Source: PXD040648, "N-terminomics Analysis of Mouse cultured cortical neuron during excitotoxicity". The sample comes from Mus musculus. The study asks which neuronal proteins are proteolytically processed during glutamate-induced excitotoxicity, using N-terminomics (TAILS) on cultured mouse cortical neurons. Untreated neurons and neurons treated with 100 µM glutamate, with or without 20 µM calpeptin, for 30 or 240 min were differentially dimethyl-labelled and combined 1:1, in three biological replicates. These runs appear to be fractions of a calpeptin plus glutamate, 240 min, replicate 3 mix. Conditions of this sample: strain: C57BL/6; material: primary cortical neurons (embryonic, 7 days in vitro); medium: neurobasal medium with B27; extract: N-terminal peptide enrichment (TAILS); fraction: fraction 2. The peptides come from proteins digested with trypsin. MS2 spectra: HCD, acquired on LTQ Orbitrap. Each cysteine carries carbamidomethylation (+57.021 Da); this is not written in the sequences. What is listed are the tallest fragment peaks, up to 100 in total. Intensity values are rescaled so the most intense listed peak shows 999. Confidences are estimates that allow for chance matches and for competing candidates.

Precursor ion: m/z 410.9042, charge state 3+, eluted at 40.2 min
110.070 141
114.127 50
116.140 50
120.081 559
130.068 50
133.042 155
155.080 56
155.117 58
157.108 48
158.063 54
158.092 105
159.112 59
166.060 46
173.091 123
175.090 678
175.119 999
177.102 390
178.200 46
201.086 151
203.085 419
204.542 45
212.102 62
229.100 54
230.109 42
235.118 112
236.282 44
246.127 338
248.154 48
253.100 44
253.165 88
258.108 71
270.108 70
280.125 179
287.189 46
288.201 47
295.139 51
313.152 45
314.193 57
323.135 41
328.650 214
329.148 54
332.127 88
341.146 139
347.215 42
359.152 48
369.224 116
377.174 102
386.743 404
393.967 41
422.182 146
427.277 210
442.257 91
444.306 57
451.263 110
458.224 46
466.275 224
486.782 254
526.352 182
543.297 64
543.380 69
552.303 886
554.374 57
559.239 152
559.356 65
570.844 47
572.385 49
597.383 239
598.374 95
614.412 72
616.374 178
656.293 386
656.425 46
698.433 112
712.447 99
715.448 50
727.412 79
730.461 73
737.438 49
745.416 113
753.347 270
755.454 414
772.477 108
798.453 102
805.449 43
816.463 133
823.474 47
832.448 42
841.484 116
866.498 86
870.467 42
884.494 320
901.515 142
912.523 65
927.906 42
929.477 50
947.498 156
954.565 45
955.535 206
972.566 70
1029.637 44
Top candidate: [Dimethyl]-VMAEGTAVLRR - high
Mods: dimethylation on the N-terminus
Elemental formula: C52H95N17O15S
Monoisotopic mass: 1229.6914 Da
Precursor mass error: -0.5 ppm
Matched intensity: 40%
Backbone bonds with an ion: 9 of 10
Taxon: Mus musculus
Measured neutral mass: 1229.691 Da
Residues the ladder does not order: L9-R10
Identified fragments:
m/z 157.11: y1-H2O
m/z 158.09: y1-NH3
m/z 175.12: y1
m/z 258.11: int. AEG
m/z 314.19: y2-NH3
m/z 332.13: int. MAE
m/z 386.74: y7(2+)
m/z 427.28: y3-NH3
m/z 442.26: y8-H2O(2+)
m/z 444.31: y3
m/z 451.26: y8(2+)
m/z 486.78: y9(2+)
m/z 526.35: y4-NH3
m/z 543.30: y10-H2O(2+)
m/z 543.38: y4
m/z 552.30: y10(2+)
m/z 597.38: y5-NH3
m/z 614.41: y5
m/z 698.43: y6-NH3
m/z 715.45: y6
m/z 755.45: y7-NH3
m/z 772.48: y7
m/z 884.49: y8-NH3
m/z 901.52: y8
m/z 954.57: y9-H2O
m/z 955.54: y9-NH3
m/z 972.57: y9